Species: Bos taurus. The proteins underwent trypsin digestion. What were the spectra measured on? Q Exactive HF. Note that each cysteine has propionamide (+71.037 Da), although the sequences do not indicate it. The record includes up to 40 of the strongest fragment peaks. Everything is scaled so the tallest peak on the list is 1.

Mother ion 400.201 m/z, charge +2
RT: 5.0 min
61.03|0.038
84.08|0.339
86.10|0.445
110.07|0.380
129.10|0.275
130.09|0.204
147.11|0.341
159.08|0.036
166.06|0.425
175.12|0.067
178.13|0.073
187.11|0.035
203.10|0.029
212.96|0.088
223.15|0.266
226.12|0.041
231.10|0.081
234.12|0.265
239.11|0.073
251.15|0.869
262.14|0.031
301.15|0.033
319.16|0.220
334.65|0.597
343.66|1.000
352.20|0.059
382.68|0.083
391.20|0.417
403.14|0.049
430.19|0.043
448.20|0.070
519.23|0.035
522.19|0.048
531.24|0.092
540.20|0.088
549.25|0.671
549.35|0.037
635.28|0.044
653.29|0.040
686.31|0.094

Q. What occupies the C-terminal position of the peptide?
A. The residue is lysine (K).

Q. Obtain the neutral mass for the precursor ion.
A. First m/z − 1.00728, then × 2: 798.387 Da.

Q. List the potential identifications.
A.
1. LHTEGDK: 0.99

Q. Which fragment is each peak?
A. y1 (147.11), y2 (262.14), y3 (319.16), y4 (448.20), y5 (549.25), y6 (686.31), y6(2+) (343.66), b2 (251.15), b3 (352.20), b6 (653.29), y1-H2O (129.10), y1-NH3 (130.09), y3-H2O (301.15), y4-H2O (430.19), y5-H2O (531.24), y6-H2O(2+) (334.65), b6-H2O (635.28), a2 (223.15), parent-H2O(2+) (391.20), internal TE-CO (203.10), internal TE (231.10), internal HT (239.11), internal TEGD (403.14), immonium K-NH3 (84.08), immonium L/I (86.10), immonium H (110.07)

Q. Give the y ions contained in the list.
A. y1, y2, y3, y4, y5 and y6.

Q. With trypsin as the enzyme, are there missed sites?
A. No missed cleavages.

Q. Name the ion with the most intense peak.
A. Identity of m/z 343.66: y6(2+) - the last 6 residues (HTEGDK), charge 2+.